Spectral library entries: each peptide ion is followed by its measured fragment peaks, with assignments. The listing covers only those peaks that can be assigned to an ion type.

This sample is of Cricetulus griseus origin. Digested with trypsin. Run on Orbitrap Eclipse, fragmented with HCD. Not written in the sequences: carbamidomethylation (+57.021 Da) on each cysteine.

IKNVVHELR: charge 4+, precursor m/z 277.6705
(175.119, 551) (y_1+)
(186.124, 549) (int(NV-CO))
(214.118, 251) (int(NV))
(237.133, 168) (int(VH))
(288.202, 723) (y_2+)
(318.186, 182) (y_5-H2O++)
(327.189, 999) (y_5++)
(332.193, 734) (y_8+++)
(417.243, 920) (y_3+)
(433.745, 702) (y_7++)
(554.305, 829) (y_4+)
(653.370, 438) (y_5+)
Chance of being right: 99%